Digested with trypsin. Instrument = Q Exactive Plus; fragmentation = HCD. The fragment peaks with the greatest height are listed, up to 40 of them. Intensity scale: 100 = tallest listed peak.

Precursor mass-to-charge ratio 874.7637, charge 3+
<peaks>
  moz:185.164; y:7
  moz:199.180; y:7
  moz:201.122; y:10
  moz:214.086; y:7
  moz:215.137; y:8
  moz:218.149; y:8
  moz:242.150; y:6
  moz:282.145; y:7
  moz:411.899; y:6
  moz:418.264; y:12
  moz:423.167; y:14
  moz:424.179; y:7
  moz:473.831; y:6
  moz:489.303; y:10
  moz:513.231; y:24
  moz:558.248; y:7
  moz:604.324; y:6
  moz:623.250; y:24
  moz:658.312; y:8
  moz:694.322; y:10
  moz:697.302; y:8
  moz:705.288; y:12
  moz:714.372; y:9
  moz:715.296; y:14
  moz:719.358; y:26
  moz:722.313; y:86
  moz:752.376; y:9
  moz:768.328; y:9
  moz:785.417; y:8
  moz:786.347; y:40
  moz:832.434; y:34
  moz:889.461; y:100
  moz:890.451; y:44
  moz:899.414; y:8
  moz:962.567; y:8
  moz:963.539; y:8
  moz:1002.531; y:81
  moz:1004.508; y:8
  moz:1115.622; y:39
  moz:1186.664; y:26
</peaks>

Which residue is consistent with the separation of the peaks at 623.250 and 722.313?
A gap of 99.063 fits valine (V), residue mass 99.068.

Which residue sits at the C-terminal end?
Lysine (K).

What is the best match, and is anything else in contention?
FM[+15.9949]QEAVPEGTGAMAAIIGLDDASIAK - very high

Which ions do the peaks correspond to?
201.12: y2-NH3, 218.15: y2, 418.26: y4, 423.17: b3, 489.30: y5, 513.23: int. PEGTGA, 604.32: y6, 623.25: b5, 658.31: b6-CH4SO, 694.32: a6, 705.29: b6-NH3, 719.36: y7, 722.31: b6, 832.43: y8, 889.46: y9, 1002.53: y10, 1115.62: y11, 1186.66: y12